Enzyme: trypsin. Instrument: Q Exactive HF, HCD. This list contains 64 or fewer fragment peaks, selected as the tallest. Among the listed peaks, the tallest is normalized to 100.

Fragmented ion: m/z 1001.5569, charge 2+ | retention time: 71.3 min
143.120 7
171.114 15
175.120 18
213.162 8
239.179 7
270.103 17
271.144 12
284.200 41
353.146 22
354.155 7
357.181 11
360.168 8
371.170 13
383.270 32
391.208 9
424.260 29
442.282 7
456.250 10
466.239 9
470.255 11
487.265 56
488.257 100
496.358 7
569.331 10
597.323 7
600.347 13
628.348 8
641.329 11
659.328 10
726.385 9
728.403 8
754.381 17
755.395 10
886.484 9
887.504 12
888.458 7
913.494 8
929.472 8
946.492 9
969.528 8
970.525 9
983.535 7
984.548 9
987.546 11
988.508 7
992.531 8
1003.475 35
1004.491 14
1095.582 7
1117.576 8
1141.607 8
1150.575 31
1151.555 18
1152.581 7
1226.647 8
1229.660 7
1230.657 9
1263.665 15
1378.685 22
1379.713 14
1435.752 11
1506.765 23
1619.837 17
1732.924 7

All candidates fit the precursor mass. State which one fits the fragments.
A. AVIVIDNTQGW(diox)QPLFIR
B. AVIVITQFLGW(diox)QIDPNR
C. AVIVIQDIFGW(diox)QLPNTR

Answer C: AVIVIQDIFGW(diox)QLPNTR. Ion types: b and y; matched: 6 for A, 6 for B and 13 for C.

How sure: probable, 90%
Peaks accounted for:
487.27,y4
284.20,b3
383.27,b4
1150.58,y9
1506.77,y12
1378.69,y11
175.12,y1
1619.84,y13
1263.67,y10
171.11,b2
600.35,y5
357.18,int. IQD
456.25,int. VIQD
946.49,y7
728.40,y6
929.47,y7-NH3
992.53,precursor-H2O++
496.36,b5
143.12,a2